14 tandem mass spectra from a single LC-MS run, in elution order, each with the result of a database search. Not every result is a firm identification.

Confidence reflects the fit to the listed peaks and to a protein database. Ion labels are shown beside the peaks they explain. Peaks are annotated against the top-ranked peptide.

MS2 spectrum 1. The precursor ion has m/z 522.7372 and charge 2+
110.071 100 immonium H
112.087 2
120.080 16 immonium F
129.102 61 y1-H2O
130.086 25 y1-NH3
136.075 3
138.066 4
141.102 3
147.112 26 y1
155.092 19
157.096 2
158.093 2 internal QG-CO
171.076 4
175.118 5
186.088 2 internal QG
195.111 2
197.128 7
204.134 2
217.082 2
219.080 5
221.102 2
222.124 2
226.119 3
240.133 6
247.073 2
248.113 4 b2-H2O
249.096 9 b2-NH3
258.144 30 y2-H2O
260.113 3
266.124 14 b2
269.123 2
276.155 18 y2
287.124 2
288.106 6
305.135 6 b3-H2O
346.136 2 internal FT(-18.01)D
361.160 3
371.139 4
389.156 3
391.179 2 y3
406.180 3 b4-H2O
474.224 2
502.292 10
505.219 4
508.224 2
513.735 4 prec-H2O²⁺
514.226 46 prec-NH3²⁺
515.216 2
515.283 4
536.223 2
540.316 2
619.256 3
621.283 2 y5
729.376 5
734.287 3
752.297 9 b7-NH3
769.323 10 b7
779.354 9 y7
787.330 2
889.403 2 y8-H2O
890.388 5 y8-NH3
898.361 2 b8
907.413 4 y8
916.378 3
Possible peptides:
* HQGTFT(-18.01)DEK (55%)
* HQGT(-18.01)FTDEK (15%)
* HQGTFTD(-18.01)EK (5%)
* anything else (25%)
These differ only in where the modification sits.

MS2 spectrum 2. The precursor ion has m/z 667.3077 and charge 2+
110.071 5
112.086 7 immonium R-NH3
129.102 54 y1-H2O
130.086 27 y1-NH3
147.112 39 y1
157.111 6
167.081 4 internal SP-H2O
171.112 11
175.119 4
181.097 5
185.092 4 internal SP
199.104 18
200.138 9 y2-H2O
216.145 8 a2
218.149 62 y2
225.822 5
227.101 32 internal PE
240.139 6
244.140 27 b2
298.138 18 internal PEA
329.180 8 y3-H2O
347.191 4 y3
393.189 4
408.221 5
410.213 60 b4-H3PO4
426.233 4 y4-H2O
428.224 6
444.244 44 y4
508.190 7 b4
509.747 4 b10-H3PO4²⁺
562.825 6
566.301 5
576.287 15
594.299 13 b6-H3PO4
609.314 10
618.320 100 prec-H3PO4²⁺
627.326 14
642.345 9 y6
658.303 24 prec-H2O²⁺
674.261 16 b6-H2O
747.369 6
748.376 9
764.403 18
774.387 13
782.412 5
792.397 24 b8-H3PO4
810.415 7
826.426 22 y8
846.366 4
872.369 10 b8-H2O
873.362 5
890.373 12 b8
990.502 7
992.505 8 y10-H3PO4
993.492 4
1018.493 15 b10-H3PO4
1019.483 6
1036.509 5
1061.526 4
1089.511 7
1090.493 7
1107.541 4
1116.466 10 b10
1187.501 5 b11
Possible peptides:
* RSPS(+79.97)PSPTPEAK (95%)
PTMs: phosphorylation on S4
Backbone bonds with an ion: 7 of 11

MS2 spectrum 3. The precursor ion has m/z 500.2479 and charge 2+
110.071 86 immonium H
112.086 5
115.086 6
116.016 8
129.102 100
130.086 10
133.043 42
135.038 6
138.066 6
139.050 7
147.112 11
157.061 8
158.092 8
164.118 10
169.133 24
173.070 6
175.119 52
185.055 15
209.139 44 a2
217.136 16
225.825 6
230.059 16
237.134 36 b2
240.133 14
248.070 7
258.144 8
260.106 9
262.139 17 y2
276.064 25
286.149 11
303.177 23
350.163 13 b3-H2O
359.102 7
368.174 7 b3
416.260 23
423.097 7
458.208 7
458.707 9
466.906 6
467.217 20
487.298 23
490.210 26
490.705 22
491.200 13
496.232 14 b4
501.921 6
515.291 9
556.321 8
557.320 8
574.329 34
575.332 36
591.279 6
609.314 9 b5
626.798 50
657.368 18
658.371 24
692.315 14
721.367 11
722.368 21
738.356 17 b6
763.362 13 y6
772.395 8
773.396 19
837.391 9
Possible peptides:
* HVMQLEKD (65%)
* anything else (35%)

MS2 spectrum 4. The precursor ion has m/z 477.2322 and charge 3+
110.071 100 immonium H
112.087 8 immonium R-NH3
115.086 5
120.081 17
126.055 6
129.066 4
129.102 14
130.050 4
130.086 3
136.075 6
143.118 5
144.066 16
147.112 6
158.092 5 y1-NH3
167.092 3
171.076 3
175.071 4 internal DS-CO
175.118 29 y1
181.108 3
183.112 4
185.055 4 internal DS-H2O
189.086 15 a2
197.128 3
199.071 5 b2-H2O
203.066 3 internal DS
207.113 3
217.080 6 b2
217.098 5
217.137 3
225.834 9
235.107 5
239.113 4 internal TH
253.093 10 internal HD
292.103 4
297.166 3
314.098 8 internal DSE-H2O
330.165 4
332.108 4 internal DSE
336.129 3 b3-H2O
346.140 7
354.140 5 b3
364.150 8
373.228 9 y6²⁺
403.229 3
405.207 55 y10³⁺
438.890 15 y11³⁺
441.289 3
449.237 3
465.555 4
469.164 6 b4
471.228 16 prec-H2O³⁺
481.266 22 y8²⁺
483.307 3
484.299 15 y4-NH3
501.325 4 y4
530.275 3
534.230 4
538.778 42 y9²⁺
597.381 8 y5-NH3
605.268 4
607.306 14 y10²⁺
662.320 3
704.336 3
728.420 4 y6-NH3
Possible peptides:
* N(+0.98)THDSEMLGLRR (98%)
PTMs: deamidation on N1
Backbone bonds with an ion: 7 of 11

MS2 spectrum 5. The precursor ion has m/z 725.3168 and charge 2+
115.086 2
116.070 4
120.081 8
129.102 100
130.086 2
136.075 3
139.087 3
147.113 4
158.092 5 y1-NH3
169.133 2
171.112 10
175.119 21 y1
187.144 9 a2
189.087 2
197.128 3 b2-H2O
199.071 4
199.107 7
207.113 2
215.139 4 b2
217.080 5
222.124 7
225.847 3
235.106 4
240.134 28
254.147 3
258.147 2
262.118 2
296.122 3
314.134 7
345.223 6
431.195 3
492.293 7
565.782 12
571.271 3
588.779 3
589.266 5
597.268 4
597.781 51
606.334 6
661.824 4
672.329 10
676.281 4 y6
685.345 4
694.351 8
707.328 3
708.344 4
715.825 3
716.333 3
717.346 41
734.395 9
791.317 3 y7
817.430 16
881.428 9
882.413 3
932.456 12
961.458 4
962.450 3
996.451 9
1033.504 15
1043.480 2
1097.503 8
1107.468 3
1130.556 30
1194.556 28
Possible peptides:
* TLTDEVN(+0.98)SPDSDR (60%)
* anything else (40%)

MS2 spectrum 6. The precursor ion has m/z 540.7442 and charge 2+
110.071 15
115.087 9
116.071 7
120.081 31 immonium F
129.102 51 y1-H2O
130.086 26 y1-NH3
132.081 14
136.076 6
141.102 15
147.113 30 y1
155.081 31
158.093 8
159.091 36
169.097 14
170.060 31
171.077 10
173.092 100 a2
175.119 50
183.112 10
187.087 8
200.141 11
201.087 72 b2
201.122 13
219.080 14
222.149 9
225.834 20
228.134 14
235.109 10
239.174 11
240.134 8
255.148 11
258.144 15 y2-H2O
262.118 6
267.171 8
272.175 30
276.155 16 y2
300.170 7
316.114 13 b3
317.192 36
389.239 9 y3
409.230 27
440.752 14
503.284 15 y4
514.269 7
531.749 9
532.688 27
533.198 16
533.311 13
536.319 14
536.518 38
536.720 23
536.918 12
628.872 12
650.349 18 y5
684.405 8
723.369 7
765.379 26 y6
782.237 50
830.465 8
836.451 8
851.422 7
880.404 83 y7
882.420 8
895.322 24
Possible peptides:
* AEDN(+0.98)FNLEK (99%)
PTMs: deamidation on N4
Backbone bonds with an ion: 7 of 8

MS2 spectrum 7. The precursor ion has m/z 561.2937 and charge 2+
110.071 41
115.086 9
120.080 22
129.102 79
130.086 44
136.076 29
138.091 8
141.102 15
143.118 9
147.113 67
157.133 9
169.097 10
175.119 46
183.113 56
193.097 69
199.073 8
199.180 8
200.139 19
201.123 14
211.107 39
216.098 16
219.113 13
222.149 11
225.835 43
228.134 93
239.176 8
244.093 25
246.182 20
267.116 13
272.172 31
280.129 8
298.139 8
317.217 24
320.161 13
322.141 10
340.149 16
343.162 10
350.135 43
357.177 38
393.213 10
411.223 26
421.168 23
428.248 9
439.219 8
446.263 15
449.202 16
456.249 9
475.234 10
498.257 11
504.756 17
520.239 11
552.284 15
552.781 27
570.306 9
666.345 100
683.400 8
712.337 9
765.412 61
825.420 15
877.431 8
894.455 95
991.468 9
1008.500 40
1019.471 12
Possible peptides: no reliable match

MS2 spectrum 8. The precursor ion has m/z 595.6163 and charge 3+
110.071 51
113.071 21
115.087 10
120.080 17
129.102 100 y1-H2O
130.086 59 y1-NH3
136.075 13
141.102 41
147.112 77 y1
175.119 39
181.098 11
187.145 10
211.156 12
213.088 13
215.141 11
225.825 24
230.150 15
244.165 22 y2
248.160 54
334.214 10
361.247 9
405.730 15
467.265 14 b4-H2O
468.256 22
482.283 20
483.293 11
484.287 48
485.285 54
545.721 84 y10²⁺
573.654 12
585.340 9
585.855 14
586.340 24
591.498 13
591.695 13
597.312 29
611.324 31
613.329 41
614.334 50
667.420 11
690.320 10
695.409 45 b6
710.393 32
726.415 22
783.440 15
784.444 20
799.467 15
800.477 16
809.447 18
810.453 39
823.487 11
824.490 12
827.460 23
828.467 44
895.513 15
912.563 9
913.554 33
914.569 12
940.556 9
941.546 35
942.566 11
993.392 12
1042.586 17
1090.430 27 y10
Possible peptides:
* K(+57.02)ELGPLPDDDDMASPK (20%)
* KE(+57.02)LGPLPDDDDMASPK (10%)
* (+57.02)-KELGPLPDDDDMASPK (5%)
* anything else (65%)
These differ only in where the modification sits.

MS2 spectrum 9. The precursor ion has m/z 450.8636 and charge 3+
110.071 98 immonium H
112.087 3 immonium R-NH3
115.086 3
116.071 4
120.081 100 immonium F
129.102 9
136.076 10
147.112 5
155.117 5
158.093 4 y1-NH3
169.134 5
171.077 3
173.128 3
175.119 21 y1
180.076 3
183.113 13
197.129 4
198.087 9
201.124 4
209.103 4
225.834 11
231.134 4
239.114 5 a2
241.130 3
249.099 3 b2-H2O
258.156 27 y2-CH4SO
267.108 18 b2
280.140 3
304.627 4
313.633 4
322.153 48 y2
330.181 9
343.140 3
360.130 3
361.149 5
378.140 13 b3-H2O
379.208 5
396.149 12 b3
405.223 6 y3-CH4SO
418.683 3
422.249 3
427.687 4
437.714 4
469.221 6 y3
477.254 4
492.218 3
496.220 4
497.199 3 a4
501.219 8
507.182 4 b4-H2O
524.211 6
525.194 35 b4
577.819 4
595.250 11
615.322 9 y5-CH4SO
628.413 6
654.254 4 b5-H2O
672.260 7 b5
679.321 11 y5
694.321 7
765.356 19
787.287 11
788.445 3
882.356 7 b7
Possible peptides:
* HEEEFD(-18.01)LFM(+15.99)R (65%)
* anything else (35%)

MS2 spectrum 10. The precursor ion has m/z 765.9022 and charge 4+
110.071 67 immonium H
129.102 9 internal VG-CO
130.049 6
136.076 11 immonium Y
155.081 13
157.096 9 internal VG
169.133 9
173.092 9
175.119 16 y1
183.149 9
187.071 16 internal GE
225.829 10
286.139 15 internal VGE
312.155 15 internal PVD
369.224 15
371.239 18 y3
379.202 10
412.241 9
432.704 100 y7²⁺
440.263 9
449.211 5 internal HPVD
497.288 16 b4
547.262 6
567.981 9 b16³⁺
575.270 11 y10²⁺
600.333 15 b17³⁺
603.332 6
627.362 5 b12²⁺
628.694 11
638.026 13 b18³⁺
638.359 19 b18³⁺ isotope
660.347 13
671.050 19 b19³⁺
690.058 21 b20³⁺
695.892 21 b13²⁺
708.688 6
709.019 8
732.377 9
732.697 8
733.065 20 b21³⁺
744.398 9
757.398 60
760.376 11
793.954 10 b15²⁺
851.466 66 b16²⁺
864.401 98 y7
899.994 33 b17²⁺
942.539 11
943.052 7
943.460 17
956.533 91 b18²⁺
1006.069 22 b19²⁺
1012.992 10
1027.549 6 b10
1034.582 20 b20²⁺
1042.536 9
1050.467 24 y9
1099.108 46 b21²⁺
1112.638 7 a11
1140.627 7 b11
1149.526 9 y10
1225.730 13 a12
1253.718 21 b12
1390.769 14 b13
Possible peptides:
* RKPDGTTTLGLLHPVDPIVGEP(+15.99)GYC(+57.02)PVR (70%)
* anything else (30%)

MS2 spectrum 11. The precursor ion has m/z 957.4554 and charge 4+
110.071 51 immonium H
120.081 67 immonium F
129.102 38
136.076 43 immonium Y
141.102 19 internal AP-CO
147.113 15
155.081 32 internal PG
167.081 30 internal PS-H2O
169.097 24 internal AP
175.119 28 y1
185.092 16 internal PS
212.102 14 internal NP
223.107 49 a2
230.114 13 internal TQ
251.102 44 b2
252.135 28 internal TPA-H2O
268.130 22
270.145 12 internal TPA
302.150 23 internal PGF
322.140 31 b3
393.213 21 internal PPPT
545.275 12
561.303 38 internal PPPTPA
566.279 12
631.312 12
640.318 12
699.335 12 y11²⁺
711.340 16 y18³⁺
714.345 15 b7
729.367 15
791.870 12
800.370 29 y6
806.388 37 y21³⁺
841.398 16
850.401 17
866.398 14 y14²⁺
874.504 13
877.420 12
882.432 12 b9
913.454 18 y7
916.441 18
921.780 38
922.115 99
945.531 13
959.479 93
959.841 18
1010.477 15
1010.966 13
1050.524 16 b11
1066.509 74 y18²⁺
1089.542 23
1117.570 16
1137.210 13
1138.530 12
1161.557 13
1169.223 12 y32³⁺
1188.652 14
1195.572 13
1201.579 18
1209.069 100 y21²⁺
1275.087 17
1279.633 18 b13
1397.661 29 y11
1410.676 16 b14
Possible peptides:
* SYAPPPTPAPATQMPSTPGFVGYNPYSHLAYNNYR (90%)
PTMs: none
Backbone bonds with an ion: 13 of 34

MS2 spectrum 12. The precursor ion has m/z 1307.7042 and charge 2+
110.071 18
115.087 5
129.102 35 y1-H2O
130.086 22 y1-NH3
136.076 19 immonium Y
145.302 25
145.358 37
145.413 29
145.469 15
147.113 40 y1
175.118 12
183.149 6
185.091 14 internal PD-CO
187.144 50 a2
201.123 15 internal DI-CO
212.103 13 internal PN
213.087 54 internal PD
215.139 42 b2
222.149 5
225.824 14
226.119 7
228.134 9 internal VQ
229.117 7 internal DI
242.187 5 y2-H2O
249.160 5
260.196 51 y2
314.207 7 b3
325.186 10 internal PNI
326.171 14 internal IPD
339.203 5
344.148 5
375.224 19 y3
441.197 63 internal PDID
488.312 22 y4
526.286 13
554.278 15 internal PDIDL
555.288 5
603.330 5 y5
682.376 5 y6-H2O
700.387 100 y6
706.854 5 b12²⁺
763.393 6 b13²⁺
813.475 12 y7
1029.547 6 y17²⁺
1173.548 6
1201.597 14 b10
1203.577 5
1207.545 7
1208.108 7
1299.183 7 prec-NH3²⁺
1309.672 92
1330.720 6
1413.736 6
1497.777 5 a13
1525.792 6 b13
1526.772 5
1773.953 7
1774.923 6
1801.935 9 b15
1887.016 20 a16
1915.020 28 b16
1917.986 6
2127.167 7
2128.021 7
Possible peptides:
* TLVQN(+0.98)NC(+57.02)LTRPNIYLIPDIDLK (70%)
* TLVQ(+0.98)NNC(+57.02)LTRPNIYLIPDIDLK (10%)
* TLVQNN(+0.98)C(+57.02)LTRPNIYLIPDIDLK (5%)
These differ only in where the modification sits.

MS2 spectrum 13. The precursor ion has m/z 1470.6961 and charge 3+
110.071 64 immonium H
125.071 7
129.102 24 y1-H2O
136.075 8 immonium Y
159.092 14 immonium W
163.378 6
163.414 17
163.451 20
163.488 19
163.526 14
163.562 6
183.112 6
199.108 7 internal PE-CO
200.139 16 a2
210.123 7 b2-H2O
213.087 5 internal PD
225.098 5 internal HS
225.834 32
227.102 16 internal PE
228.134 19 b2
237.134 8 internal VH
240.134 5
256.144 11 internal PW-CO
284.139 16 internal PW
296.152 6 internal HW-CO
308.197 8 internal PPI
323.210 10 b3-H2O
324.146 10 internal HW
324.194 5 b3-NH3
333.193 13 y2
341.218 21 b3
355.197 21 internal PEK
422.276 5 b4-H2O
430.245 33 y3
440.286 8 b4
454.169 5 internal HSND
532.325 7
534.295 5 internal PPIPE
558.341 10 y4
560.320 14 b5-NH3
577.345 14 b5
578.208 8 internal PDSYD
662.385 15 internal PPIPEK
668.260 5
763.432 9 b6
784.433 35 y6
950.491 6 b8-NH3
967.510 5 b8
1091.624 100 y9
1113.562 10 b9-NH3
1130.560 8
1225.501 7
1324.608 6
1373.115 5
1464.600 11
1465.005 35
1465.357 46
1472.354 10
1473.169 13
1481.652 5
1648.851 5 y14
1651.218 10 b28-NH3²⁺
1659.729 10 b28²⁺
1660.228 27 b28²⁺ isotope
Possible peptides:
* QVLVHWGFYPDSYDTWVHSNDVDAEIEDPPIPEKPWK with an M+1 precursor (80%)
* QVLVHWGFYPDSYDTWVHSN(+0.98)DVDAEIEDPPIPEKPWK (10%)
Deamidation and a 13C precursor both add about 1 Da.

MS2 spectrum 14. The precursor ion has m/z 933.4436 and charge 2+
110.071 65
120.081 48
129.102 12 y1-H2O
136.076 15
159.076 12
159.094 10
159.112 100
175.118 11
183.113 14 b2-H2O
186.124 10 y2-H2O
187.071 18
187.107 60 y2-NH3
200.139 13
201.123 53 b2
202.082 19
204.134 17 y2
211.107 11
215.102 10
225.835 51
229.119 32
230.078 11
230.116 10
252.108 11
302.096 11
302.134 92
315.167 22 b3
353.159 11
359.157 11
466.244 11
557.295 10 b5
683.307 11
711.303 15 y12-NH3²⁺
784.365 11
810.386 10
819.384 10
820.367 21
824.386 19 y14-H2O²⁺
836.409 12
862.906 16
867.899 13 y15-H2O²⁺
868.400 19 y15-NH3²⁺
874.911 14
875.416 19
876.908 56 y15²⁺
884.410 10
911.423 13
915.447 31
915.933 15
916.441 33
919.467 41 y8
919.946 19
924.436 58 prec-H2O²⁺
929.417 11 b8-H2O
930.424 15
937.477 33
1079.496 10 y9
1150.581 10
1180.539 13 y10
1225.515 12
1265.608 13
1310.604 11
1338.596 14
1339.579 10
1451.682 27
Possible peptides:
* LSNLEETC(+57.02)PMTC(+57.02)ILGK (99%)
PTMs: carbamidomethylation on C8 and carbamidomethylation on C12
Backbone bonds with an ion: 8 of 15

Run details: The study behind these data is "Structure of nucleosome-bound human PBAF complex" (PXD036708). The sample was taken from Homo sapiens. Structural study of the recombinant 13-subunit human PBAF chromatin remodeling complex bound to an in vitro acetylated nucleosome in the ADP-BeF3 state. Cross-linking mass spectrometry of the PBAF-nucleosome complex supported cryo-EM model building; the three runs are repeat injections of one cross-linked sample. PBAF (expressed in Expi293F cells) mixed 1:1 with acetylated nucleosome plus ADP-BeF3, cross-linked with DSS, acetone precipitated, reduced, alkylated, trypsin digested, C18 desalted; EASY-nLC, Q Exactive DDA, pLink2 analysis. Peptides were generated by digestion with trypsin. Which instrument and fragmentation? Q Exactive and HCD.